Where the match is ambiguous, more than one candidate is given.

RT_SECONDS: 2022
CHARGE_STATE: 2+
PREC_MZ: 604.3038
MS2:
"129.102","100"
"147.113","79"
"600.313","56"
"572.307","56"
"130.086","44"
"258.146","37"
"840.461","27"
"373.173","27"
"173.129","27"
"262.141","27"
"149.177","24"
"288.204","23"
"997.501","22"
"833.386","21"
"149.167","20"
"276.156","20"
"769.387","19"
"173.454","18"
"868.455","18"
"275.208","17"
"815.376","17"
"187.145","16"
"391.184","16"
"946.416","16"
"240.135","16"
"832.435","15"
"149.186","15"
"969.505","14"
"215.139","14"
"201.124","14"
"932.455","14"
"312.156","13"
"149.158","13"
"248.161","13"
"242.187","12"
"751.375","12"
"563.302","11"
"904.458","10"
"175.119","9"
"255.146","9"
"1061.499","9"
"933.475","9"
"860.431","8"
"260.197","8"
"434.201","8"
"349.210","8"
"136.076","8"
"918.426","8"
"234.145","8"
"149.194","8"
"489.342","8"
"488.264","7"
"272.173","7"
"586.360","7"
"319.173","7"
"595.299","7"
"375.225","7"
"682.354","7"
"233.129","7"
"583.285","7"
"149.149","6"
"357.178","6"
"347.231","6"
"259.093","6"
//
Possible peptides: {"ERM(ox)EIASVEK": 0.90}
Mods: oxidation on M3; Molecular formula: C49H86N14O19S; Theoretical neutral mass: 1206.5914 Da; Explained intensity: 43%; Cleavages seen: 3 of 9; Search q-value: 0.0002; From protein: Cytosol non-specific dipeptidase (FN1277, Q8RE49); Protein positions: 464-473; Order not shown by the fragments: E1-S7
Fragment assignments: y1 (147.113); y2 (276.156); y3 (375.225); b7 (833.386); b8 (932.455); b9 (1061.499); y1-H2O (129.102); y1-NH3 (130.086); y2-H2O (258.146); b6-CH4SO (682.354); b7-CH4SO (769.387); b7-H2O (815.376); b8-CH4SO (868.455); b9-CH4SO (997.501); a8 (904.458); prec-CH4SO(2+) (572.307); prec-H2O(2+) (595.299)

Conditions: Sample species: Fusobacterium nucleatum subsp. nucleatum ATCC 23726. Sample conditions: strain: ATCC 23726; material: cells; genome: NZ_CP028109.1. Protease for the digest: trypsin. Fragmentation by HCD; spectra measured on Orbitrap Fusion.